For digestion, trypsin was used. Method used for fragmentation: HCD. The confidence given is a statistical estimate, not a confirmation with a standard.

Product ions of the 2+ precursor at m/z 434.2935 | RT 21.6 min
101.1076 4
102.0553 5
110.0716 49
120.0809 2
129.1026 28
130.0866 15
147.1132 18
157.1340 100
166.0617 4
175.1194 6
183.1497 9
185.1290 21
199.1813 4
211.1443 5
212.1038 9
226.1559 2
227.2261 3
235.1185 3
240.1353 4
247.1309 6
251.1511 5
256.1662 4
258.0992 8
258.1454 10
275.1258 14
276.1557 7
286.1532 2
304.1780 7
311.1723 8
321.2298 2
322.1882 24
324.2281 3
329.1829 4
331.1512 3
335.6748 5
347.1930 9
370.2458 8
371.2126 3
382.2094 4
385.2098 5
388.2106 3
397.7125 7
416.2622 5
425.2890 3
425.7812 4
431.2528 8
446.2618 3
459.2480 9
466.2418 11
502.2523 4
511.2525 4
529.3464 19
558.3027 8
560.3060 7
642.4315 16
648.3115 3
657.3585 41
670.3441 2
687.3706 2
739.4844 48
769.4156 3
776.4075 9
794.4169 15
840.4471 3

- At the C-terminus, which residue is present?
  Residue: arginine (R).

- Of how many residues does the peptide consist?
  The peptide is 7 residues long.

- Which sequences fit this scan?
  KPILIQR, probability 98%

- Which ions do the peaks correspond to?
  739.4844: y6
529.3464: y4
642.4315: y5
370.2458: y6(2+)
175.1194: y1
416.2622: y3
425.7812: precursor-17(2+)
101.1076: a1
425.2890: precursor-18(2+)
226.1559: b2
286.1532: y2-17
321.2298: b3-18

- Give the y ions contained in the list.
  y1, y3, y4, y5 and y6.

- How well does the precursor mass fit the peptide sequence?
  theoretical_mz=434.2924; error=+2.6 ppm.

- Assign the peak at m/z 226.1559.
  m/z 226.1559 = b2; the first 2 residues (KP), charge 1+.

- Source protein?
  Ribosomal oxygenase 1 (riox1, A3KP59), residues 129 to 135.